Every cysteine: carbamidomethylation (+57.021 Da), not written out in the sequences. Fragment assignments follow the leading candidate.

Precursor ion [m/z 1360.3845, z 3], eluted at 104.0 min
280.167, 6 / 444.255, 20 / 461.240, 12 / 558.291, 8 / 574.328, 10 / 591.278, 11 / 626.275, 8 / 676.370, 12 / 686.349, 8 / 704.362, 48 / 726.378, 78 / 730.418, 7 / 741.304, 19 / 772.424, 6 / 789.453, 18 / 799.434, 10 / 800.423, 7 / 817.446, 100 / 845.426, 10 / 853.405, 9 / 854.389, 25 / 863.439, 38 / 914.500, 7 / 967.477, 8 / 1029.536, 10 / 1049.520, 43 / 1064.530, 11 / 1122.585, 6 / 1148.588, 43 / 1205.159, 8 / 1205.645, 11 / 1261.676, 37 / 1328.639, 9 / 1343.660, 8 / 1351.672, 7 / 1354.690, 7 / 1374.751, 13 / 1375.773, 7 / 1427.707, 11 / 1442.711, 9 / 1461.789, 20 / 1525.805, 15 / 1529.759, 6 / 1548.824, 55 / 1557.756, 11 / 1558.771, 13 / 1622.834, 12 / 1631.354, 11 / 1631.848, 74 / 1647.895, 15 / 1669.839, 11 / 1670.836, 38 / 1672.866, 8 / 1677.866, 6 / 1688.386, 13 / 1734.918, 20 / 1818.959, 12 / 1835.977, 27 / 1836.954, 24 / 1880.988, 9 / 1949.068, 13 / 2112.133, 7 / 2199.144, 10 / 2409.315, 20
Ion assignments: {"y_4": 444.255, "y_5 +N": 558.291, "y_7 +PA": 726.378, "y_8 +H": 863.439, "y_9 +W": 1049.520, "y_10 +V": 1148.588, "y_11 +I": 1261.676, "y_12 +L": 1374.751, "y_13 +S": 1461.789, "y_14 +S": 1548.824, "y_15 +V": 1647.895, "y_16 +S": 1734.918, "y_17 +T": 1835.977, "y_18 +L": 1949.068, "y_19 +Y": 2112.133, "y_20 +S": 2199.144, "y_22 +PI": 2409.315, "y_22++": 1205.159, "y_28++": 1525.805, "y_30++ +PN[+0.9840]": 1631.848, "y_31++ +L": 1688.386, "b_5": 591.278, "b_6 +I": 704.362, "b_7 +L": 817.446, "b_8 +P": 914.500, "b_9 +N[+0.9840]": 1029.536, "b_12 +GQE": 1343.660, "b_13 +V": 1442.711, "b_14 +D": 1557.756, "b_15 +L": 1670.836, "b_17 +PI": 1880.988, "b_20++ +SYL": 1122.585, "y_8-H2O": 845.426, "y_17-NH3": 1818.959, "y_30-H2O++": 1622.834, "b_6-H2O": 686.349, "b_7-H2O": 799.434, "b_7-NH3": 800.423, "a_6": 676.370, "a_7": 789.453, "a_14": 1529.759, "p-NH3+++": 1354.690, "int AEFI": 461.240, "int PISYL": 574.328, "b_14 isotope": 1558.771}
Candidate peptides:
1. DKAEFILPN[+0.9840]GQEVDLPISYLTSVSSLIVWHPANPAEK	98%
Calculated mass: 4078.0939 Da
Share of listed intensity explained: 82%
Protein: Microtubule-associated protein 1B (MAP1B, P46821)
Protein positions: 447-483
Order not shown by the fragments: D1-F5, G10-E12, P16-I17, P31-A32, P34-K37

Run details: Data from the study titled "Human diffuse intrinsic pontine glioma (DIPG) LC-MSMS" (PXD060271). organism=Homo sapiens. Protease: trypsin. Instrument = Q Exactive HF; fragmentation = HCD.